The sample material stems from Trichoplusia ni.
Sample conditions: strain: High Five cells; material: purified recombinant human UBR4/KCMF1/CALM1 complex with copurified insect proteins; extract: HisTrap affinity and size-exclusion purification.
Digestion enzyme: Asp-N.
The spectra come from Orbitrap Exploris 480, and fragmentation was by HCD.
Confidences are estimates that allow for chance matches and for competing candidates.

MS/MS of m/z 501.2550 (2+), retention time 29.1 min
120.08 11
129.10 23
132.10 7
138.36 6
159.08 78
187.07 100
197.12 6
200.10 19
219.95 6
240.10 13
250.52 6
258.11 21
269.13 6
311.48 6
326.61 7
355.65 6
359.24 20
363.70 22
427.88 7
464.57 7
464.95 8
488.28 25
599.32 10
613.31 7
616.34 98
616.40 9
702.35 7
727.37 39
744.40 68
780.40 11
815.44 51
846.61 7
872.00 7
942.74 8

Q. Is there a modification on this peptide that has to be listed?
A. No modifications to list.

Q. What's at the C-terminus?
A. The residue is leucine or isoleucine (L/I).

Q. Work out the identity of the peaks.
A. 187.07: b2 | 616.34: y5 | 159.08: a2 | 744.40: y6 | 815.44: y7 | 727.37: y6-NH3 | 488.28: y4 | 363.70: y6-H2O 2+ | 258.11: b3 | 359.24: y3 | 200.10: int(AQ) | 240.10: b3-H2O | 132.10: y1

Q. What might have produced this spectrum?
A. DAAQQERAL
Reliability: 99%

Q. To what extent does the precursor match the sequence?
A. Calc. m/z 501.2542, error +1.7 ppm.

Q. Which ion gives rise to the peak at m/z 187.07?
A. m/z 187.07: b2, the first 2 residues (DA), charge 1+.

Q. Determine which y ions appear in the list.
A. y1, y3, y4, y5, y6 and y7.